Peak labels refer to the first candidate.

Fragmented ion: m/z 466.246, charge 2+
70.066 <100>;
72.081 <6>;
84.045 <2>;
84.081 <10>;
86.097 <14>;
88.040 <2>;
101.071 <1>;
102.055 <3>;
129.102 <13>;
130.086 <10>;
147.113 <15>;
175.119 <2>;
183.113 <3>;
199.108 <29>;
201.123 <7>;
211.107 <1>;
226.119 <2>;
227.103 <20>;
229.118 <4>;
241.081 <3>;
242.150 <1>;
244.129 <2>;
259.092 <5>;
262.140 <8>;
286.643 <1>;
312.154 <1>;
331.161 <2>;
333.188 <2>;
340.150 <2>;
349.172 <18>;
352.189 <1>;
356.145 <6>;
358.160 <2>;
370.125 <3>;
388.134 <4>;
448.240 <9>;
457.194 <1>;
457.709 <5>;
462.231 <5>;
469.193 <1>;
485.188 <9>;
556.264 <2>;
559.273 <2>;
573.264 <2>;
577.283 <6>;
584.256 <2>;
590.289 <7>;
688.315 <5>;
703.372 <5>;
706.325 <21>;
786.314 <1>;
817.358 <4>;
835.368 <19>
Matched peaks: 175.12 y1, 333.19 y3, 462.23 y4, 590.29 y5, 703.37 y6, 352.19 y6^2, 229.12 b2, 573.26 y5-17, 286.64 y5-18^2, 211.11 b2-18, 102.06 a1, 201.12 a2, 72.08 imm. V, 84.05 imm. E-18, 86.10 imm. L/I, 101.07 imm. Q
Likeliest peptide: EVIQESAR
Conf.: 0.45
Also possible: EVLQESAR (confidence 0.45)
These differ only by I and L, which have the same mass.
Observed mass: 930.477 Da

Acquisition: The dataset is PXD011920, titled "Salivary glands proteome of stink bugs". Comparative proteomics of salivary glands from two phytophagous stink bugs, the invasive brown marmorated stink bug and the native southern green stink bug, to characterise salivary proteins potentially involved in plant-insect interactions. Salivary glands were dissected from mature females of each species and analysed by LC-MS/MS. Conditions of this sample: material: salivary glands (mature females); extract: soluble protein, trypsin digest. Proteins were digested with trypsin. Instrument for these spectra: Q Exactive Plus.